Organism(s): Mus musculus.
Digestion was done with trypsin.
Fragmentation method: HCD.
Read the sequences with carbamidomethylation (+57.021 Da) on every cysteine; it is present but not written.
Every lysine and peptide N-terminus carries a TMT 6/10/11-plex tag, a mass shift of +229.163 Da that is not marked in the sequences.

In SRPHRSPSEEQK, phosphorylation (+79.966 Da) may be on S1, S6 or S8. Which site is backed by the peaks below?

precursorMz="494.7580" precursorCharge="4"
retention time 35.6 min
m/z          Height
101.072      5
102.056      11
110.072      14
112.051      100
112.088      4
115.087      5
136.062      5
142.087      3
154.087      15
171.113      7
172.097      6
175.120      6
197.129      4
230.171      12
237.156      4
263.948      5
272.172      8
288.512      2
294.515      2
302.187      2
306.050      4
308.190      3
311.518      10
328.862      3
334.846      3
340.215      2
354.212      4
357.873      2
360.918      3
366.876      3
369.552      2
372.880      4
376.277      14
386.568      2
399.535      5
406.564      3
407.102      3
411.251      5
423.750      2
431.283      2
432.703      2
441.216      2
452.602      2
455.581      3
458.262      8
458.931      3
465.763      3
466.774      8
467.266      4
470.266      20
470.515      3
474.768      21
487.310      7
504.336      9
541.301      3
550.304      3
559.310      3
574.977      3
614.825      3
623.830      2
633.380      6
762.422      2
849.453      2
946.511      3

ion(s): y5+ at 849.453 and y6+ at 946.511 | fits: S6 | does not fit: S8. Take b2++ at 237.156, b5+++ at 288.512 and b4++ at 354.212: this evidence fits S6 and not S1. With the modification at S6, the peptide reads SRPHRS(+79.97)PSEEQK.

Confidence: very strong, 98%
Ions assigned: imm(Q) at 101.072; imm(E) at 102.056; imm(H) at 110.072; imm(R-NH3) at 112.088; cleaved tag at 230.171; b2++ at 237.156; b5+++ at 288.512; y3-H2O++ at 308.190; b4++ at 354.212; y1+ at 376.277; b5-NH3++ at 423.750; b6-H3PO4++ at 466.774; precursor-H3PO4++++ at 470.266; precursor-H3PO4++++ 13C at 470.515; y2-NH3+ at 487.310; y2+ at 504.336; y3+ at 633.380; y4+ at 762.422; y5+ at 849.453; y6+ at 946.511